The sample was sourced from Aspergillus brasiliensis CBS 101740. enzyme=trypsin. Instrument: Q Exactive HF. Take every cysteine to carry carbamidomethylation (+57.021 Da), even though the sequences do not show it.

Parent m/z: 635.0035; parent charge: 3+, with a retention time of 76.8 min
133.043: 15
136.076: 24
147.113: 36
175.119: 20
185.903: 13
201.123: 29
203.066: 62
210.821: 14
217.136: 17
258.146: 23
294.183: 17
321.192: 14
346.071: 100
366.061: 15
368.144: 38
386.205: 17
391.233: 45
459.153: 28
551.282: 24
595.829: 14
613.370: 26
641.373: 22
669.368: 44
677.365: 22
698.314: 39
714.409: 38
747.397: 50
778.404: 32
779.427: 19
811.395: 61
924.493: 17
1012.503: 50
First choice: IRNEGVLDDLTM[+15.9949]EILR
Confidence: 90%
Other contenders: none close
Modified residues: oxidation on M12
Elemental formula: C80H139N23O28S
Calculated monoisotopic mass: 1901.9881 Da
Bond coverage: 4 of 15
Source protein: Coatomer subunit beta (ASPBRDRAFT_174744, A0A1L9UQ15)
Protein positions: 310-325
Organism: Aspergillus brasiliensis
Peaks accounted for: 175.119 = y1+; 613.370 = y5-CH4SO+; 641.373 = a6+; 669.368 = b6+; 677.365 = y5+; 1012.503 = b9+